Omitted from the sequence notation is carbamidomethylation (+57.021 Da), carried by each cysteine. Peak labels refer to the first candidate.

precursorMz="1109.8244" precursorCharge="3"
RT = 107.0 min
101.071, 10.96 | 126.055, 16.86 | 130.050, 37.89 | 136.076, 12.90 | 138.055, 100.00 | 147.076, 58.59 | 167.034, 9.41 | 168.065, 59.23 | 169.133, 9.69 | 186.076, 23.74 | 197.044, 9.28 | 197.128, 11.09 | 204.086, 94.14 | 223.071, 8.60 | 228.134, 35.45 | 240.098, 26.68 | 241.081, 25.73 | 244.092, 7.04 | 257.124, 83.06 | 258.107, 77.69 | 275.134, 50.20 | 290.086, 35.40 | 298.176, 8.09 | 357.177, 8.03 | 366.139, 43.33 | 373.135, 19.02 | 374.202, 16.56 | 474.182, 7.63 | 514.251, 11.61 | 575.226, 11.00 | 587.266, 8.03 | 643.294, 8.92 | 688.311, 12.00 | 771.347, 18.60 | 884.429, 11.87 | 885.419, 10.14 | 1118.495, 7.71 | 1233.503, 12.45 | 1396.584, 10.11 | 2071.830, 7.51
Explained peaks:
| m/z | ion |
|---|---|
| 147.076 | y1 +Q |
| 275.134 | y2 +Q |
| 374.202 | y3 +V |
| 1118.495 | b10 |
| 1396.584 | b12 +DY |
| 130.050 | y1-17 |
| 257.124 | y2-18 |
| 258.107 | y2-17 |
| 357.177 | y3-17 |
| 298.176 | internal PVT |
| 373.135 | internal NEE |
| 474.182 | internal TNEE |
| 514.251 | internal PVTTD |
| 643.294 | internal PVTTDE |
| 101.071 | Imm-Q |
| 136.076 | Imm-Y |
Candidates:
- GSSYQVMDHLDYSTNEENPVTTDEQIVQQ (confidence 60%)
Measured neutral mass: 3326.451 Da

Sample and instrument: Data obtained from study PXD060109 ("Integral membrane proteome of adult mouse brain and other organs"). Sample from Mus musculus. Protease for the digest: trypsin.